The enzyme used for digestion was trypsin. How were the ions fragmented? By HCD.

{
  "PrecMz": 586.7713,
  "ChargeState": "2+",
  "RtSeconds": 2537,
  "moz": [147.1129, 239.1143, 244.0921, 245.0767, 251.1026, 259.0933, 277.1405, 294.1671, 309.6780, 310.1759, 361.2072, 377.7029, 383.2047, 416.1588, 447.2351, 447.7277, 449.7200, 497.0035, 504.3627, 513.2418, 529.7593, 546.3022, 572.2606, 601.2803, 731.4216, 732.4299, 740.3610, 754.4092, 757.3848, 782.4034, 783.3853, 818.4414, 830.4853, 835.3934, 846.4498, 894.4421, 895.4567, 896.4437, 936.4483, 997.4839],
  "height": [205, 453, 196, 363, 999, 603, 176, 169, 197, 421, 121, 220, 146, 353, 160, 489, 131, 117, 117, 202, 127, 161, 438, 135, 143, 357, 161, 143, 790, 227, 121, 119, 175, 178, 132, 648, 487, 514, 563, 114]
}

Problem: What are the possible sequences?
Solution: DYHRPINEE
Match confidence: 99%

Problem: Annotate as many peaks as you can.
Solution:
ion	m/z
a2+	251.1026
y6+	757.3848
y7+	894.4421
y2-H2O+	259.0933
b7+	896.4437
y7++	447.7277
b4+	572.2606
b3+	416.1588
b6+	782.4034
b8++	513.2418
internal-NE	244.0921
internal-HR	294.1671
y6-NH3+	740.3610
y5+	601.2803

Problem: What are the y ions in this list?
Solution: y5, y6 and y7.

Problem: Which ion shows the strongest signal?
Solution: That's a2+ at m/z 251.1026, in other words the first 2 residues (DY), charge 1+, minus CO.

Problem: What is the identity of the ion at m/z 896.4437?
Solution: m/z 896.4437 is assigned as b7+, that is, the first 7 residues (DYHRPIN), charge 1+.